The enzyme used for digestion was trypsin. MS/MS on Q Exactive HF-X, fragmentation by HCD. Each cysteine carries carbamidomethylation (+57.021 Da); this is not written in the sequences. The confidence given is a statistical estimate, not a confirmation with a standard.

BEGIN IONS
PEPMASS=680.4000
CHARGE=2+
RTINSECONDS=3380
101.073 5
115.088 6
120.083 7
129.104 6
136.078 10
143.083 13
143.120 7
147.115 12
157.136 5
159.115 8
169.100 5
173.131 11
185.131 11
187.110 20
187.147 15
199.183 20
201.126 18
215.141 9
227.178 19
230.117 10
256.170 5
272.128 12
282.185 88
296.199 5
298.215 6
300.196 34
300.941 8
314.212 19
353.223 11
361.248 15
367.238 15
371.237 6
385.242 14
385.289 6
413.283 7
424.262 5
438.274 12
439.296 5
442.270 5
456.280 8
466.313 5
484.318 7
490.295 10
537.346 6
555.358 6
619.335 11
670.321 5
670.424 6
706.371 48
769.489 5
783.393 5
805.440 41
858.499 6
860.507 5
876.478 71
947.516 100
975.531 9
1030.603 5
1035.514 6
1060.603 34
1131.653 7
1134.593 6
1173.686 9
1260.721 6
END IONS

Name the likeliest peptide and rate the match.
VSLLAAVSEETIK - 0.99

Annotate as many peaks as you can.
  115.088 int AA-CO
  129.104 y1-H2O
  143.083 int AA
  147.115 y1
  157.136 int LA-CO
  159.115 a2
  169.100 b2-H2O
  173.131 int SL-CO
  185.131 int LA
  187.110 b2
  187.147 int TI-CO
  199.183 int LL-CO
  201.126 int SL
  215.141 int TI
  227.178 int LL
  256.170 int LAA
  282.185 b3-H2O
  296.199 int SLL-H2O
  298.215 int LLA
  300.196 b3
  314.212 int SLL
  361.248 y3
  385.289 a4
  413.283 b4
  466.313 b5-H2O
  484.318 b5
  490.295 y4
  537.346 b6-H2O
  555.358 b6
  619.335 y5
  706.371 y6
  805.440 y7
  876.478 y8
  947.516 y9
  1060.603 y10
  1173.686 y11
  1260.721 y12